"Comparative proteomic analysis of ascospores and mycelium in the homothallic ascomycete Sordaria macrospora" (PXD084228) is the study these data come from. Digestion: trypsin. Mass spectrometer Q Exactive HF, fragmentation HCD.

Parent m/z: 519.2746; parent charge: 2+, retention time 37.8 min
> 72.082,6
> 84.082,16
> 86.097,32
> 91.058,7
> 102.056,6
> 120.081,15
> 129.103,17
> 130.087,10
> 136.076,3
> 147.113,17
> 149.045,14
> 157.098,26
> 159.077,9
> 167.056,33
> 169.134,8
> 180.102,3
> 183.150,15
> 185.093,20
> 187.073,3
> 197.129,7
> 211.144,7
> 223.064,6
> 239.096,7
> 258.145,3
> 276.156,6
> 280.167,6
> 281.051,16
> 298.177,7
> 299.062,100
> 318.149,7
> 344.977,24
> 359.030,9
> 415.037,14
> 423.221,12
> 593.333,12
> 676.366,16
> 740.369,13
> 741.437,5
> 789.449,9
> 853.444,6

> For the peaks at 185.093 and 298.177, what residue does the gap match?
They sit 113.084 apart, and that matches leucine or isoleucine (L/I) (residue mass 113.084).

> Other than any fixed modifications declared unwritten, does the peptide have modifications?
The answer is yes: oxidation on M4.

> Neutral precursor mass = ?
1036.535 Da; that is (m/z − 1.00728) times 2.

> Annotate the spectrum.
84.082 imm K-NH3; 86.097 imm L/I; 102.056 imm E; 120.081 imm F; 129.103 y1-H2O; 130.087 y1-NH3; 147.113 y1; 157.098 a2; 185.093 b2; 258.145 y2-H2O; 276.156 y2; 280.167 b3-H2O; 298.177 b3; 318.149 internal LM[Oxidation]G; 423.221 y3; 593.333 y5; 676.366 y6-CH4SO; 740.369 y6; 789.449 y7-CH4SO; 853.444 y7

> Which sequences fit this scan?
SPLM[Oxidation]GIFEK
Confidence: 99%
Not ruled out: none in contention

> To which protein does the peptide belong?
Rab GDP dissociation inhibitor (SMACR_01701, A0A8S9A132), residues 139 to 147.

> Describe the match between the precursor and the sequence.
Compared with the calculated m/z (519.2704), the error amounts to +8.0 ppm.